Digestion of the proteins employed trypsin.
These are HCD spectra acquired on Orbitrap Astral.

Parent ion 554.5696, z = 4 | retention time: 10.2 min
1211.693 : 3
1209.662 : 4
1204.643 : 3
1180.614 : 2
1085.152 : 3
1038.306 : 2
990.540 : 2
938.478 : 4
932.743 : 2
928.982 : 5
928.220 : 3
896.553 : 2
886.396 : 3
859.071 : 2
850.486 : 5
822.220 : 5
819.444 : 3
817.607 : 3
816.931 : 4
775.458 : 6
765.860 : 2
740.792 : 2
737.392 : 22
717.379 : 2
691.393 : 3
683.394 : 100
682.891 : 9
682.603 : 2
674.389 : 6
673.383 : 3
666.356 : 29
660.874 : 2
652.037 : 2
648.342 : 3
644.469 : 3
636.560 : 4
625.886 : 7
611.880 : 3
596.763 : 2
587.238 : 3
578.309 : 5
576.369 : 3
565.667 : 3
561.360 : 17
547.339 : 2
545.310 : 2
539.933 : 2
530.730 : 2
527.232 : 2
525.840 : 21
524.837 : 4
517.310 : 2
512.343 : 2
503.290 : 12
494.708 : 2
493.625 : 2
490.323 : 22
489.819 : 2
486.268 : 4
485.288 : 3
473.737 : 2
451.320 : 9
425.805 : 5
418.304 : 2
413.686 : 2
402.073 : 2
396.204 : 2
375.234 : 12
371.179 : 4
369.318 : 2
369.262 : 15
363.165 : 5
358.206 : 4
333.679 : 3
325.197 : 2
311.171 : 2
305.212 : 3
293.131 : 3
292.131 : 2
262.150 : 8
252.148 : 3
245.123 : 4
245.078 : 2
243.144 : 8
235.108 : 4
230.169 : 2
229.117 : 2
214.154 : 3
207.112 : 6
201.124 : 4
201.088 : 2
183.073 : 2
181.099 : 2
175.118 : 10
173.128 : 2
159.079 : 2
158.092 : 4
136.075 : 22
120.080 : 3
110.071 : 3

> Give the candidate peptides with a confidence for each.
[TMTpro]-K[TMTpro]LEAAEDIAYQLSR 0.99

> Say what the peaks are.
136.075,imm(Y)
158.092,y1-NH3
173.128,int LS-CO
175.118,y1
201.088,int EA
201.124,int LS
207.112,int AY-CO
229.117,int DI
235.108,int AY
243.144,y4-H2O(2+)
245.078,int ED
245.123,y2-NH3
252.148,y4(2+)
262.150,y2
305.212,cleaved tag
333.679,y5(2+)
358.206,y3-NH3
363.165,int AYQ
369.262,b1(2+)
375.234,y3
425.805,b2(2+)
485.288,y4-H2O
486.268,y4-NH3
490.323,b3(2+)
503.290,y4
525.840,b4(2+)
561.360,b5(2+)
625.886,b6(2+)
648.342,y5-H2O
666.356,y5
674.389,b7-H2O(2+)
683.394,b7(2+)
737.392,y6
775.458,b9(2+)
850.486,y7

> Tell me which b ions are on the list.
b1, b2, b3, b4, b5, b6, b7 and b9.

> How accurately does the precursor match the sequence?
Theory gives m/z 554.5699; the error is then -0.6 ppm.